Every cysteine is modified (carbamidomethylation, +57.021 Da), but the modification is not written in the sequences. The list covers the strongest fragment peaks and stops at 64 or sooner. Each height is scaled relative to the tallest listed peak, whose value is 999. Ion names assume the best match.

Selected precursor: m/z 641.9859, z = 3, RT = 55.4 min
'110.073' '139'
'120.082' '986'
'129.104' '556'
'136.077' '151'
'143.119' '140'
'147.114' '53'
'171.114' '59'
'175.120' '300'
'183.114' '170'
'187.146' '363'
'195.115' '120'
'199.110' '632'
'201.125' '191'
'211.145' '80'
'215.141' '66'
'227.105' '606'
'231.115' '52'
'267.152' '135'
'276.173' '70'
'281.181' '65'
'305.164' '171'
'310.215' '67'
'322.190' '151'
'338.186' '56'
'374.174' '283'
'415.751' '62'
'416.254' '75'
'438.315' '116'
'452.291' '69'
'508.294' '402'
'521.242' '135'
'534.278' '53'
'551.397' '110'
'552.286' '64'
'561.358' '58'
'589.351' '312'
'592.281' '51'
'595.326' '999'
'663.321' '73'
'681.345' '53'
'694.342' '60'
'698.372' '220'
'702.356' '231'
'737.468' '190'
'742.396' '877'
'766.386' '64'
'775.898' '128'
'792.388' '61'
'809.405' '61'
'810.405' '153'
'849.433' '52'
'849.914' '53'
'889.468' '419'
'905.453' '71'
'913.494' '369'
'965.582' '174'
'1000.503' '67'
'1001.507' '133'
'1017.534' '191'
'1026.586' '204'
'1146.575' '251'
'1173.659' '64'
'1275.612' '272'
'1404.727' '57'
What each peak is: y1 +R 175.120; y2 +F 322.190; y4 +SV 508.294; y5 +S 595.326; y6 +F 742.396; y7 +F 889.468; y8 +Q 1017.534; y9 +E 1146.575; y10 +E 1275.612; y11(2+) +K 702.356; y12(2+) +F 775.898; y13(2+) +F 849.433; b2 +PE 227.105; b3 +F 374.174; b4 +F 521.242; y2-NH3 305.164; y8-NH3 1000.503; a2 199.110; FK internal 276.173; EFFK internal 552.286; Imm-F 120.082
Plausible peptides:
* PEFFKEEQFFSSVFR (prob. 0.99)
Backbone bonds with an ion: 12 of 14
Protein: tRNA wybutosine-synthesizing protein 5 (TYW5, A2RUC4)
Taxon: Homo sapiens
Residues the ladder does not order: P1-E2, S12-V13

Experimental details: The sample derives from Homo sapiens. Peptides were fragmented with HCD.